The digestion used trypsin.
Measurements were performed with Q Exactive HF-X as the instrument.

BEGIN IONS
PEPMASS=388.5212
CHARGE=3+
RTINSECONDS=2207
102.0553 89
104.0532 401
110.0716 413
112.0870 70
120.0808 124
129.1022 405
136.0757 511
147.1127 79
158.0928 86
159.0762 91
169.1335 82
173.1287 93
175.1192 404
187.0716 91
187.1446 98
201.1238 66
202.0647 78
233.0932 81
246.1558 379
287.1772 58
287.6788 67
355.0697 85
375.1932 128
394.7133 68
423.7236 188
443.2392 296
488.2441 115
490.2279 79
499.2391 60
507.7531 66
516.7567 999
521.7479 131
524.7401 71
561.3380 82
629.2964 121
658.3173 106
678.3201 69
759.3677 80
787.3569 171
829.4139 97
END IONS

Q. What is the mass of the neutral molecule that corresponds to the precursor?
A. 1162.542 Da [(m/z − 1.00728) × 3].

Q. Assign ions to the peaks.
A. 175.1192: y1+ +R, 246.1558: y2+ +A, 375.1932: y3+ +E, 490.2279: y4+ +D, 423.7236: y7++ +SLR, 488.2441: y8++ +E, 516.7567: y9++ +G, 158.0928: y1-NH3+, 629.2964: y5-NH3+, 829.4139: y7-NH3+, 507.7531: y9-H2O++, 159.0762: int GE-CO, 173.1287: int SL-CO, 187.0716: int GE, 201.1238: int SL, 102.0553: immonium E, 104.0532: immonium M, 112.0870: immonium R-NH3

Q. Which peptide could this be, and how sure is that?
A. MGESLRDEAR
How sure: secure, 99%
Also possible: none found

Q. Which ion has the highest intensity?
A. Identity of m/z 516.7567: y9++ - the last 9 residues (GESLRDEAR), charge 2+.

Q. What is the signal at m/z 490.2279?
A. The m/z 490.2279 peak is y4+, meaning the last 4 residues (DEAR), charge 1+.

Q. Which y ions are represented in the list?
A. y1, y2, y3, y4, y7, y8 and y9.

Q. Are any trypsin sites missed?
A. 1, located after R6.